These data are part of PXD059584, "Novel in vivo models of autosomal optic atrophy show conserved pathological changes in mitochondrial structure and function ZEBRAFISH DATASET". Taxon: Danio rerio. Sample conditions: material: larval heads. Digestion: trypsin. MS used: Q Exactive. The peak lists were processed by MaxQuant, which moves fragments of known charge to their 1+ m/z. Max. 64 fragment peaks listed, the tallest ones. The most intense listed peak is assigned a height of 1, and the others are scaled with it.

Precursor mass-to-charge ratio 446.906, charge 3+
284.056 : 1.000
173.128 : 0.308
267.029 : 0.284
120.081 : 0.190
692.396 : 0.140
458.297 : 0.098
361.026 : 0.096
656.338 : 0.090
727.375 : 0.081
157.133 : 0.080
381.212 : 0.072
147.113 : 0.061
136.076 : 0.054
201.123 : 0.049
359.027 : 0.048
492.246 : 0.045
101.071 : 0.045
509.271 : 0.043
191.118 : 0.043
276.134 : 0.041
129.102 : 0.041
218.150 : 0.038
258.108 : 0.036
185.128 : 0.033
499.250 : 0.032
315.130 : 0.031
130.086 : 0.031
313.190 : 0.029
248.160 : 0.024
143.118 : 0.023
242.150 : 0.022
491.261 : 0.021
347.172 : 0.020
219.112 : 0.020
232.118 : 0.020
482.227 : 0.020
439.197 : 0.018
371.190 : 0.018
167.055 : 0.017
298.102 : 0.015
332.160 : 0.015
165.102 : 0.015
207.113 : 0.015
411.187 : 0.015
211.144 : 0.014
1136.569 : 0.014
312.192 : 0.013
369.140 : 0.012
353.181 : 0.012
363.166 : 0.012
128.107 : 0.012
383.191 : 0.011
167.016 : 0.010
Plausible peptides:
#1 ALQEGIAFQYAK	almost certain, 99%
Explained intensity: 34% | Backbone bonds with an ion: 9 of 11 | Neutral mass: 1337.696 Da | Order not shown by the fragments: A1-L2, E4-G5
Annotation: 101.071 (immonium Q), 120.081 (immonium F), 129.102 (y(1)-H2O+), 130.086 (y(1)-NH3+), 136.076 (immonium Y), 147.113 (y(1)+), 157.133 (a(2)+), 185.128 (b(2)+), 201.123 (y(2)-NH3+), 218.150 (y(2)+), 242.150 (int(GIA)), 313.190 (b(3)+), 315.130 (int(QEG)), 347.172 (int(AFQ)), 353.181 (int(LQE-H2O)), 363.166 (int(QYA)), 371.190 (int(LQE)), 381.212 (y(3)+), 439.197 (int(FQY)), 482.227 (b(5)-NH3+), 491.261 (y(4)-H2O+), 492.246 (y(4)-NH3+), 499.250 (b(5)+), 509.271 (y(4)+), 656.338 (y(5)+), 727.375 (y(6)+), 1136.569 (y(10)-H2O+)